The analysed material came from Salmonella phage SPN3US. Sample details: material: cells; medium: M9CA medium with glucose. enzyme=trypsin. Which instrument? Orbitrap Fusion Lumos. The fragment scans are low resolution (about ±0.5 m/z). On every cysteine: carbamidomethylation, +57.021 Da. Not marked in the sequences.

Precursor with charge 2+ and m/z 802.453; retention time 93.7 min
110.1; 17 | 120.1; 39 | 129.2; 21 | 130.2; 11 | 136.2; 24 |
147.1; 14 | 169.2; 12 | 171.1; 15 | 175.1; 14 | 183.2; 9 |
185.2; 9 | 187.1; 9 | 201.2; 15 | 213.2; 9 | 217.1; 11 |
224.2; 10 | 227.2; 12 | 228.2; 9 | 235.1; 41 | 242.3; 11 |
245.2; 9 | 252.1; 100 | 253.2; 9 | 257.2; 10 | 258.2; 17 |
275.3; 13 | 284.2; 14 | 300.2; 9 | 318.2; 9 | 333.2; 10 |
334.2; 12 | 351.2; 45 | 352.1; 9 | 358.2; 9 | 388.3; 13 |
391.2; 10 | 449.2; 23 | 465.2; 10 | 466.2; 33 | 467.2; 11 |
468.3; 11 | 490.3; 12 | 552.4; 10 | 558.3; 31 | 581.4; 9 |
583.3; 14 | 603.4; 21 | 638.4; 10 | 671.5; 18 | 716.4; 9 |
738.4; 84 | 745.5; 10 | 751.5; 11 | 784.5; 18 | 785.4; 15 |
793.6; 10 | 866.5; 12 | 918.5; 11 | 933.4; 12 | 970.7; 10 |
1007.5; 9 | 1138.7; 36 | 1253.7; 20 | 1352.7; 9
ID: NHVDPAWLIGLLQK (confident)
Elemental formula: C75H118N20O19 | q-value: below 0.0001 | Order not shown by the fragments: P5-A6, G10-L11
Marked peaks: 110.1: imm. H; 147.1: y1; 224.2: a2; 235.1: b2-NH3; 252.1: b2; 257.2: y2-H2O; 258.2: y2-NH3; 275.3: y2; 333.2: b3-H2O; 334.2: b3-NH3; 351.2: b3; 352.1: b3 iso1; 388.3: y3; 449.2: b4-NH3; 466.2: b4; 467.2: b4 iso1; 558.3: y5; 671.5: y6; 745.5: y13++; 784.5: y7; 793.6: precursor-H2O++; 933.4: b8; 970.7: y8; 1138.7: y10; 1253.7: y11; 1352.7: y12